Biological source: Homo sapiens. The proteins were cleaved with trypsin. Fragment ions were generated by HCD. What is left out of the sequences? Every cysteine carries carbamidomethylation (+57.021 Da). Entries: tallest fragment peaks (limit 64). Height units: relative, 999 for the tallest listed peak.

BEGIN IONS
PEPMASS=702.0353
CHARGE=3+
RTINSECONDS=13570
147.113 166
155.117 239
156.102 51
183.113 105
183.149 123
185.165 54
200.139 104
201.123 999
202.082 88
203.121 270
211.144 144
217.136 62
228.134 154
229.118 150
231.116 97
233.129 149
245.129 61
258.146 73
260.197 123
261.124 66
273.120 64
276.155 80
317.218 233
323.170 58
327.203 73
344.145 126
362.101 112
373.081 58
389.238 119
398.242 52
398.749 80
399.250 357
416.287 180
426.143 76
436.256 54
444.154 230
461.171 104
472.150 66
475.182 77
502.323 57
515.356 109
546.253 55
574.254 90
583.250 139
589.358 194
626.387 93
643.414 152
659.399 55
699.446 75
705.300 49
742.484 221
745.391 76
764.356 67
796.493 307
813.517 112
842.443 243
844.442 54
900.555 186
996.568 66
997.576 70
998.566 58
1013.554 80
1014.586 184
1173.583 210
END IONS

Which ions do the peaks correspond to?
147.113 [y1 +K] | 260.197 [y2 +L] | 317.218 [y3 +G] | 416.287 [y4 +V] | 515.356 [y5 +V] | 643.414 [y6 +Q] | 742.484 [y7 +V] | 813.517 [y8 +A] | 900.555 [y9 +S] | 1014.586 [y10 +N] | 231.116 [b2 +VM] | 461.171 [b4 +DD] | 574.254 [b5 +I] | 705.300 [b6 +M] | 626.387 [y6-NH3] | 796.493 [y8-NH3] | 398.749 [y8-NH3^2] | 997.576 [y10-NH3] | 203.121 [a2] | 258.146 [int SAV] | 273.120 [int ASN] | 327.203 [int VQV] | 344.145 [int DDI] | 362.101 [int MDD] | 398.242 [int AVQV] | 475.182 [int MDDI]

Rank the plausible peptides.
VMDDIMASNLNSAVQVVGLK
ID confidence: confident

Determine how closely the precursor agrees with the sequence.
Taking 702.0307 as the calculated m/z, the error equals +6.5 ppm.

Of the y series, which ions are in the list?
y1, y2, y3, y4, y5, y6, y7, y8, y9 and y10.

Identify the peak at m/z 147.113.
The ion observed at m/z 147.113 is y1. It represents the last residue (K), charge 1+.

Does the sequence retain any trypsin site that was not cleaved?
It has none.